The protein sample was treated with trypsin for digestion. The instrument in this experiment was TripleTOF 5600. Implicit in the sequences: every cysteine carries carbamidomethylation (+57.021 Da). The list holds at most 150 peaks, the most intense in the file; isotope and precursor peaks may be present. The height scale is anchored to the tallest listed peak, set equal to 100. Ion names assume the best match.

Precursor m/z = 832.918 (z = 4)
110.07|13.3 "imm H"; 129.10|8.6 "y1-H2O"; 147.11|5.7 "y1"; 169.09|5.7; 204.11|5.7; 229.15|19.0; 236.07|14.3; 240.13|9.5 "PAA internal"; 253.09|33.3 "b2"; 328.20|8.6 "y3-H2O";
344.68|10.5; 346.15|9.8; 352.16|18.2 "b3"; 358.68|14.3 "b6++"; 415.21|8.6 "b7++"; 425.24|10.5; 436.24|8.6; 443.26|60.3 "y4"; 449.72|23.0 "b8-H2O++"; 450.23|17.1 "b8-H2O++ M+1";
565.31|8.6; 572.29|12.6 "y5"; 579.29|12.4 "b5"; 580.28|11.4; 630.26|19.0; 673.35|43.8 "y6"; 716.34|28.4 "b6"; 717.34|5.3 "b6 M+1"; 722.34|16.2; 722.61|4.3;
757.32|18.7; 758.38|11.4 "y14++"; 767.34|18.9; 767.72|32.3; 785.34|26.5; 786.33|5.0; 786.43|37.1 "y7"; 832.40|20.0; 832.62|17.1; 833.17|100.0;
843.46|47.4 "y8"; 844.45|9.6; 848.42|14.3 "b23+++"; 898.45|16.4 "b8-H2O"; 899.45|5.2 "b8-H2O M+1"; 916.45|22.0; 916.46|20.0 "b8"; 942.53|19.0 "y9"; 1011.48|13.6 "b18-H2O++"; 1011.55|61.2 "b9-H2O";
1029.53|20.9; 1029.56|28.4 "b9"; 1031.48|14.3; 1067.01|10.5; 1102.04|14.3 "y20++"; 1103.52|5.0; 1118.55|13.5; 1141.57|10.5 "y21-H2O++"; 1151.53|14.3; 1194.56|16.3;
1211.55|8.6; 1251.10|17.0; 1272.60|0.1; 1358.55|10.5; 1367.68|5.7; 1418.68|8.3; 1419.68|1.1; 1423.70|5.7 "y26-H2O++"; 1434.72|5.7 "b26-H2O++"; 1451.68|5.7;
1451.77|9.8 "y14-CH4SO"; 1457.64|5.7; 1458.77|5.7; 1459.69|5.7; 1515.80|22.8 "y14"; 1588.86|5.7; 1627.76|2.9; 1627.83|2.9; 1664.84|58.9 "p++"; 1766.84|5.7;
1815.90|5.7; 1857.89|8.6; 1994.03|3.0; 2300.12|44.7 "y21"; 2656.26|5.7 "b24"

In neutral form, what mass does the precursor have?
From (m/z − 1.00728) × 4 we get 3327.643 Da.

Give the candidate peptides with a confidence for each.
DHVLNHLSIPAACFTHPEISM[Oxidation]VGLTEPQAK
Confidence in the match: 99%
Could also be: none close